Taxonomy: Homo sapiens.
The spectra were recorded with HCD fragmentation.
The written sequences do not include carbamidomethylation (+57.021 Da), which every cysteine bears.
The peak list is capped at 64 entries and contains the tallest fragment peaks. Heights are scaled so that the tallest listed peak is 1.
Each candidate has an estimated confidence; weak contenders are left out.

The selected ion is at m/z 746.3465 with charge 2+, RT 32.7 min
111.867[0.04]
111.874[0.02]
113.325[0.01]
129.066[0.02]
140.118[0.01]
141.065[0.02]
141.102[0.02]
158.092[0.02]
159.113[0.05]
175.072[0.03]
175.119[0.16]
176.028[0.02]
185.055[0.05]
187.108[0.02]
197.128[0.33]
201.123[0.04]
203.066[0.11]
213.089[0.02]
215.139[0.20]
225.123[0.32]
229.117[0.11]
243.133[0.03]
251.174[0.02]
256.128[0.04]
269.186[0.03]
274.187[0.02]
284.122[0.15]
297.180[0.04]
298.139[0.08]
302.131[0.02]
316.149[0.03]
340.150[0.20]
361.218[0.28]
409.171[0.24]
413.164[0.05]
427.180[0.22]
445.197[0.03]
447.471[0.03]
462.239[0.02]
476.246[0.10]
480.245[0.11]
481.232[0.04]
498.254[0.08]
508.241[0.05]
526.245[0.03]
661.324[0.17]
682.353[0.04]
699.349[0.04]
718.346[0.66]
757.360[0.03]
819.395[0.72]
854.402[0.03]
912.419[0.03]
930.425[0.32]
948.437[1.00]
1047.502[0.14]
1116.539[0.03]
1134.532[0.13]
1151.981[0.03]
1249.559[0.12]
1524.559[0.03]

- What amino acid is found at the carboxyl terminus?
  R, that is, arginine.

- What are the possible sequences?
  ELDSVETGGQDSVR [99%]

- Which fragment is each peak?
  158.092 [y1-NH3] | 159.113 [SV-CO internal] | 175.072 [DS-CO internal] | 175.119 [y1] | 185.055 [DS-H2O internal] | 187.108 [SV internal] | 201.123 [LD-CO internal] | 203.066 [DS internal] | 215.139 [a2] | 225.123 [b2-H2O] | 229.117 [LD internal] | 243.133 [b2] | 274.187 [y2] | 298.139 [LDS-H2O internal] | 316.149 [LDS internal] | 340.150 [b3-H2O] | 361.218 [y3] | 427.180 [b4-H2O] | 445.197 [b4] | 476.246 [y4] | 526.245 [b5-H2O] | 661.324 [y6] | 718.346 [y7] | 819.395 [y8] | 930.425 [y9-H2O] | 948.437 [y9] | 1047.502 [y10] | 1134.532 [y11] | 1249.559 [y12]

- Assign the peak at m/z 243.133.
  For m/z 243.133, the assignment is b2: the first 2 residues (EL), charge 1+.

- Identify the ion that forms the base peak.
  The ion at m/z 948.437 is y9, corresponding to the last 9 residues (ETGGQDSVR), charge 1+.

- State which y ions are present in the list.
  y1, y2, y3, y4, y6, y7, y8, y9, y10, y11 and y12.

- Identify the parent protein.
  BAG family molecular chaperone regulator 4 (BAG4, O95429), residues 422 to 435.